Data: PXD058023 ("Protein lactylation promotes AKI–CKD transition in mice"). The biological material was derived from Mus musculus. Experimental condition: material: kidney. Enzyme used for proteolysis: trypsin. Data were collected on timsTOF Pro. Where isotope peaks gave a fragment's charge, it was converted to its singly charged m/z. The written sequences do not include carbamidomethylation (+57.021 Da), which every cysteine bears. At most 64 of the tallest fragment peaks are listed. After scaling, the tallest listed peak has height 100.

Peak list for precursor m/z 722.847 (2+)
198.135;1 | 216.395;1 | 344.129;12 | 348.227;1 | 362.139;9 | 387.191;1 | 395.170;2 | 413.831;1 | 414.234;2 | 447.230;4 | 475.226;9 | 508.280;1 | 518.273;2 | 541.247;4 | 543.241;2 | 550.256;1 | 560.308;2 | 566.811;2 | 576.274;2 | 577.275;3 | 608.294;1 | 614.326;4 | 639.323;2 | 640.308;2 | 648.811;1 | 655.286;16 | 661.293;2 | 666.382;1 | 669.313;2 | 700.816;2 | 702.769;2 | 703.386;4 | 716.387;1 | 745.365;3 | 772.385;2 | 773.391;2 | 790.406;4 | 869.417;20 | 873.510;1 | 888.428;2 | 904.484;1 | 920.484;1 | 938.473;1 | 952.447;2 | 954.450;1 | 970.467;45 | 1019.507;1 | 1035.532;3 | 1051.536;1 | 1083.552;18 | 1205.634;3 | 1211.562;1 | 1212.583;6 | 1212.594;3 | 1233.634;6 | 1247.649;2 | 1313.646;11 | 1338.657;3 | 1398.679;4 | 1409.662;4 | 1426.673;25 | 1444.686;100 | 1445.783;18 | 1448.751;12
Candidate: MTEITK[hydroxyisobutyryl]NFCSK - probable, 90%
Mods: hydroxyisobutyrylation on K6
Monoisotopic mass: 1443.6738 Da
Bonds covered: 8 of 10
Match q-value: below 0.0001
From protein: Ectonucleoside triphosphate diphosphohydrolase 1 (Entpd1, P55772)
Residues: 383-393
Species: Mus musculus
Neutral mass: 1443.679 Da
Peak identities: 344.129 b3-18, 362.139 b3, 387.191 b6-17^2, 447.230 a4, 475.226 b4, 541.247 y4, 576.274 b5, 648.811 y10-17^2, 655.286 y5, 772.385 b6-18, 790.406 b6, 869.417 y6, 952.447 y7-18, 970.467 y7, 1083.552 y8, 1211.562 b9, 1212.594 y9, 1313.646 y10, 1444.686 precursor